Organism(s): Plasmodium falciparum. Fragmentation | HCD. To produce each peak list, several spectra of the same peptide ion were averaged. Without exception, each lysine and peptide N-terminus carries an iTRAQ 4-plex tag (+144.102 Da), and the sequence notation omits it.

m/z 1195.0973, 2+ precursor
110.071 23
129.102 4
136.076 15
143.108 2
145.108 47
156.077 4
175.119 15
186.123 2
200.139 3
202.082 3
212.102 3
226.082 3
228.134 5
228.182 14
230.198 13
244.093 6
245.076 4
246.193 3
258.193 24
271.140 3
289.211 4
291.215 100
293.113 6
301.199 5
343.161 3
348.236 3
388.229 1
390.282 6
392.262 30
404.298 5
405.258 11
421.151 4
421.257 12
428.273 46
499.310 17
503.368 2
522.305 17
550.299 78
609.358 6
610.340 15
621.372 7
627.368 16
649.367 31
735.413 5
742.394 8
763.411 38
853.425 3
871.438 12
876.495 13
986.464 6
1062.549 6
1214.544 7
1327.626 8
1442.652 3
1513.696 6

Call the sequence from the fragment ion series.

The precursor m/z of 1195.0973 at charge 2+ translates to a neutral mass of 2388.180 Da.

y ladder, starting at 19.018 for water plus a proton, read from the C-terminus:
y1 291.215: +272.197 = K(+144.10)
y2 428.273: +137.058 = H
y3 499.310: +71.037 = A
y4 627.368: +128.058 = Q
y5 742.394: +115.026 = D
y6 871.438: +129.044 = E
y7 986.464: +115.026 = D
y9 1214.544: +228.080 = a gap, perhaps M + P, or N + N
y10 1327.626: +113.082 = L/I
y11 1442.652: +115.026 = D
y12 1513.696: +71.044 = A
How far from the last y ion to MH+? 875.49 = an unassigned stretch

b ladder as read from the N-terminus, with a proton (1.007) as the base:
b1 258.193: +257.186 = L/I with the terminal +144.10
b2 421.257: +163.064 = Y
b3 550.299: +129.042 = E
b4 649.367: +99.068 = V
b5 763.411: +114.044 = N
b6 876.495: +113.084 = L/I
b8 1062.549: +186.054 = a gap, perhaps A + D, or E + G

Partial sequence: LYEVNLADL[gap 228.080]DEDQAHK. Read L as L or I.

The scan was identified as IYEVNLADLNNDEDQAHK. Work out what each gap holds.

The gap of 228.080 is NN, calculated 228.086.
Calculated mass 2388.180 Da; observed 2388.180 Da.

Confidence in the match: 99%
Ions assigned: 291.215 y1 | 550.299 b3 | 145.108 whole tag | 428.273 y2 | 763.411 b5 | 649.367 b4 | 258.193 b1 | 110.071 imm(H) | 499.310 y3 | 522.305 a3 | 627.368 y4 | 136.076 imm(Y) | 610.340 y4-NH3 | 230.198 a1 | 876.495 b6 | 871.438 y6 | 421.257 b2 | 1327.626 y10 | 742.394 y5 | 621.372 a4 | 1214.544 y9 | 609.358 y4-H2O | 986.464 y7 | 244.093 int. DQ | 1062.549 b8 | 1513.696 y12 | 293.113 int. YE | 228.134 int. NL | 735.413 a5 | 245.076 int. DE | 1442.652 y11 | 853.425 y6-H2O | 200.139 int. NL-CO | 343.161 int. EVN